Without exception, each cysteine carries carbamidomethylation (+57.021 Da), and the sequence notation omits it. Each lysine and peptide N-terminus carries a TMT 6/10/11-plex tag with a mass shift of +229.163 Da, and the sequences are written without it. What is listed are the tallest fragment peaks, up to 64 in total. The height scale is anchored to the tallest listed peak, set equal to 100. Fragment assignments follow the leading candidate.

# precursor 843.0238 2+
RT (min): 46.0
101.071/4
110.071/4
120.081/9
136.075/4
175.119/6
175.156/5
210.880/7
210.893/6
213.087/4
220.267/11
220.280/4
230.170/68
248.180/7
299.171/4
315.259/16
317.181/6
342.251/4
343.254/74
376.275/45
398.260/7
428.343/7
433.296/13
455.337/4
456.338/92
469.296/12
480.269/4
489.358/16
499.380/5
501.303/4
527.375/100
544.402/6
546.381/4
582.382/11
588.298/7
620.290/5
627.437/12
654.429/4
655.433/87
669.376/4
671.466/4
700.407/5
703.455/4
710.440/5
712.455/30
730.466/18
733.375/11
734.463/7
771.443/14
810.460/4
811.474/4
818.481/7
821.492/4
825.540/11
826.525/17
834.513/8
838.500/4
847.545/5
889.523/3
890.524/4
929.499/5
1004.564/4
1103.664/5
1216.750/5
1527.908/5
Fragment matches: 101.07 imm(Q), 230.17 intact tag, 376.28 y_1, 398.26 b_2, 433.30 y_2, 469.30 b_3, 546.38 y_3, 582.38 b_4, 710.44 b_5, 734.46 y_5, 834.51 p-17^2, 838.50 b_6, 847.55 y_6, 1103.66 y_8, 1216.75 y_9
Candidate peptides:
1) PAAIQQLTSLGK (confidence 90%)
Modifications: only the fixed ones; Theoretical neutral mass: 1684.0289 Da; Precursor mass error: +2.5 ppm; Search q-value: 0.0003; Precursor neutral mass: 1684.033 Da

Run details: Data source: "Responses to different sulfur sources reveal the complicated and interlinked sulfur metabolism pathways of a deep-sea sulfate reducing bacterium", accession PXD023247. Origin (species): Oceanidesulfovibrio marinus. Sample conditions: run type: fraction series; strain: CS1; material: cells. The digest was prepared with trypsin. Instrument: Q Exactive Plus (fragmentation by HCD).